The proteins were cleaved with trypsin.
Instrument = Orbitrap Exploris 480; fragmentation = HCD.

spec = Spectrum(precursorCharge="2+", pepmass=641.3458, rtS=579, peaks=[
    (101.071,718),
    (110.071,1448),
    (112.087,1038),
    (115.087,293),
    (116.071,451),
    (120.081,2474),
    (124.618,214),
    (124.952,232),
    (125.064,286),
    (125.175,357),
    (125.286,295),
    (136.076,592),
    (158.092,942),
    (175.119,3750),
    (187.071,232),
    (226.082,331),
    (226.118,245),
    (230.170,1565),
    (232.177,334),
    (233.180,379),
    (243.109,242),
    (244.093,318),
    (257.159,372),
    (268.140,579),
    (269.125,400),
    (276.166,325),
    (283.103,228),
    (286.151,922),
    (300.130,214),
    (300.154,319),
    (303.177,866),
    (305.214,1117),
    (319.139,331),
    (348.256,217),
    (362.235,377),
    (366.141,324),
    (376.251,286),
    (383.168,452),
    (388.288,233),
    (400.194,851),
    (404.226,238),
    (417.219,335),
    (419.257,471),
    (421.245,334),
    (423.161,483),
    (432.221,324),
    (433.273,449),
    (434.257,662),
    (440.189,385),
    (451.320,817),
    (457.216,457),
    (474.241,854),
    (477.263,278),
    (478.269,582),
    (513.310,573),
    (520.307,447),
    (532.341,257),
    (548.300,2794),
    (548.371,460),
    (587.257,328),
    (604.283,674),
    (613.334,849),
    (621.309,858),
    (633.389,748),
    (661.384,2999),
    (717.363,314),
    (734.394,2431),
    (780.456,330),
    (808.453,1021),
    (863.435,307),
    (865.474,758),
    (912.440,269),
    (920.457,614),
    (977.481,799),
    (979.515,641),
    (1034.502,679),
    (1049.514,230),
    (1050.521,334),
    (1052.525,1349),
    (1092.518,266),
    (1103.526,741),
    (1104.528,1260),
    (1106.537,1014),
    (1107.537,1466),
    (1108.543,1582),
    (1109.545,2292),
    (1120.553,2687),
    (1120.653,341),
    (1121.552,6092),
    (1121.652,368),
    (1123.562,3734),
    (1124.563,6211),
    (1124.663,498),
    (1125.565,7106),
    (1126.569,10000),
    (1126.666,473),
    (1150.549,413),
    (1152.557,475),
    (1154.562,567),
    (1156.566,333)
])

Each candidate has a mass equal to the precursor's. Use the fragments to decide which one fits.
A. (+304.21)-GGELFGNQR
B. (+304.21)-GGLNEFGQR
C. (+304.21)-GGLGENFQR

Select A ((+304.21)-GGELFGNQR). Matched b and y ions per candidate: 16 for A, 9 for B and 9 for C.

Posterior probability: 0.99
Interpreted peaks: 101.071 -> imm. Q, 112.087 -> imm. R-NH3, 120.081 -> imm. F, 158.092 -> y1-NH3, 175.119 -> y1, 286.151 -> y2-NH3, 300.130 -> internal-GNQ, 300.154 -> internal-GEL, 303.177 -> y2, 305.214 -> tag ion, 319.139 -> internal-FGN, 362.235 -> b1, 400.194 -> y3-NH3, 417.219 -> y3, 419.257 -> b2, 432.221 -> y7^2, 457.216 -> y4-NH3, 474.241 -> y4, 520.307 -> a3, 548.300 -> b3, 604.283 -> y5-NH3, 621.309 -> y5, 633.389 -> a4, 661.384 -> b4, 717.363 -> y6-NH3, 734.394 -> y6, 780.456 -> a5, 808.453 -> b5, 863.435 -> y7, 865.474 -> b6, 920.457 -> y8, 979.515 -> b7